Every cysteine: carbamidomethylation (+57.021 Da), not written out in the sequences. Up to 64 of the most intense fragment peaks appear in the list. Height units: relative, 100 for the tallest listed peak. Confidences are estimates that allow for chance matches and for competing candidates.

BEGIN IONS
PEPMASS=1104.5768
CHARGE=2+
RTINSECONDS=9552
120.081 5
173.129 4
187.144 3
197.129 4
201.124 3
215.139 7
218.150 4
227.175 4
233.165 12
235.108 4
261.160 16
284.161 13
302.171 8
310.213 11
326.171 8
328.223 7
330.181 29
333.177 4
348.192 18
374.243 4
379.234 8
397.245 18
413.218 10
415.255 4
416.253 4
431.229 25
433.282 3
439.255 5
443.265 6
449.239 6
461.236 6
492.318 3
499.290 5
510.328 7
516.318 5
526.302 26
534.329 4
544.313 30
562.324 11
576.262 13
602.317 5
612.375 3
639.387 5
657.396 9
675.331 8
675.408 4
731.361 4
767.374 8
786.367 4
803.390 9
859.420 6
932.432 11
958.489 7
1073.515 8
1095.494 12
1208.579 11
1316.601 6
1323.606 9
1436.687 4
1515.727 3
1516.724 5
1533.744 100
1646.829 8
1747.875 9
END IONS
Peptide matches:
  IFSITLPLDLYEQVDQDAK [very strong, 99%]
Chemical formula: C101H158N22O33
Precursor mass error: +1.3 ppm
Cleavages seen: 16 of 18
Precursor neutral mass: 2207.139 Da
Order not shown by the fragments: I1-F2, A18-K19
What each peak is: 1533.74 [y13], 544.31 [b5-H2O], 330.18 [b3-H2O], 348.19 [b3], 261.16 [b2], 284.16 [SIT-H2O internal], 576.26 [y5], 233.17 [a2], 1095.49 [y9], 310.21 [ITL-H2O internal], 1208.58 [y10], 932.43 [y8], 562.32 [b5], 1747.88 [y15], 1323.61 [y11], 803.39 [y7], 657.40 [b6-H2O], 1646.83 [y14], 767.37 [y13++], 675.33 [y6], 302.17 [SIT internal], 326.17 [PLD internal], 215.14 [IT internal], 328.22 [ITL internal], 449.24 [FSIT internal], 461.24 [y4], 443.27 [b4-H2O], 1516.72 [y13-NH3], 120.08 [Imm-F], 439.26 [LPLD internal], 602.32 [PLDLY internal], 534.33 [a5], 235.11 [FS internal], 731.36 [PLDLYE internal], 197.13 [IT-H2O internal], 218.15 [y2], 415.26 [SITL internal], 333.18 [y3], 1436.69 [y12], 675.41 [b6], 786.37 [y7-NH3], 1515.73 [y13-H2O], 201.12 [y2-NH3], 187.14 [IT-CO internal]

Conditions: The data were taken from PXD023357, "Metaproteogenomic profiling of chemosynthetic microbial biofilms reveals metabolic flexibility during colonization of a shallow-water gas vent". Conditions of this sample: organism: microbial mat metagenome (Epsilon- and Gammaproteobacteria); material: filamentous microbial biofilm; setting: shallow-water marine gas vent, about 3 m depth; extract: total protein, Laemmli buffer and urea, in-gel trypsin digest; method: label-free nanoLC-MS/MS, C18, Q Exactive HF, data-dependent acquisition. For digestion, trypsin was used.